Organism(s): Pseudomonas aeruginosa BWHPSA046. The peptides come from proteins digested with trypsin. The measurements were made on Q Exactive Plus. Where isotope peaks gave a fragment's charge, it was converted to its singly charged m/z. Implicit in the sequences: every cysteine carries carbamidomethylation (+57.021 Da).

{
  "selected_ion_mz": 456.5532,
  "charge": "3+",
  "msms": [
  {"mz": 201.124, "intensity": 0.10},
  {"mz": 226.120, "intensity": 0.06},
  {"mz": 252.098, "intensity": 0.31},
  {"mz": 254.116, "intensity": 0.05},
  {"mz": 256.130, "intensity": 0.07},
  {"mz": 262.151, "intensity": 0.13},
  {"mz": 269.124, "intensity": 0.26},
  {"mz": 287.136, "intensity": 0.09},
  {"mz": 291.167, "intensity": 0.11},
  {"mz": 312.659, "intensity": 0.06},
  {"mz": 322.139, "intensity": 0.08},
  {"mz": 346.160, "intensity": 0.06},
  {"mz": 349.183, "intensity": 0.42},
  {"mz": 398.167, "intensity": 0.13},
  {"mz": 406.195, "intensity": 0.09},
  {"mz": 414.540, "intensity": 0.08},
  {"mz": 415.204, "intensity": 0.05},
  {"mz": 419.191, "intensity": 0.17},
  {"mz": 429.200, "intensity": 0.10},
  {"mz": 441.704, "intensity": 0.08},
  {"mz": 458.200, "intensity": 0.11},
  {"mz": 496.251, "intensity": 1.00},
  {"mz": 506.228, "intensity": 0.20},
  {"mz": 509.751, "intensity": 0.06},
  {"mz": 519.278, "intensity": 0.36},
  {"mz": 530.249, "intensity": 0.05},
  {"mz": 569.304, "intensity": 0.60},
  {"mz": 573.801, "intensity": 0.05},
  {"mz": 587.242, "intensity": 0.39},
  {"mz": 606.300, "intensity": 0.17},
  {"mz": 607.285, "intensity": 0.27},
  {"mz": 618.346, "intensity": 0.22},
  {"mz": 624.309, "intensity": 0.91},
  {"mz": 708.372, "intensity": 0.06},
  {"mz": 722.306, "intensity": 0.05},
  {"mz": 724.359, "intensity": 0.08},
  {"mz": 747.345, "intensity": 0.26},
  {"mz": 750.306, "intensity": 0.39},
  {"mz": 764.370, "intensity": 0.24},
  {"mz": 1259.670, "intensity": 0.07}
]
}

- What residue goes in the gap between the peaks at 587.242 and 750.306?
  Observed 163.064, residue mass 163.063, matched to tyrosine (Y).

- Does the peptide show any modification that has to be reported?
  The answer is no.

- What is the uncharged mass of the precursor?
  The value is 1366.638 Da, the product of (m/z − 1.00728) and 3.

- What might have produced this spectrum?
  REGDEYVLDGSK (prob. 0.99)

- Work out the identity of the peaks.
  269.124 b(2)-NH3 | 291.167 y(3) | 406.195 y(4) | 458.200 b(4) | 519.278 y(5) | 587.242 b(5) | 618.346 y(6) | 722.306 a(6) | 750.306 b(6)

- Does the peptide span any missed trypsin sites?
  1, on the C-terminal side of R1.

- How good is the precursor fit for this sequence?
  The theoretical m/z is 456.5528, which gives an error of +0.9 ppm.

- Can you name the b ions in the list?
  b4, b5 and b6.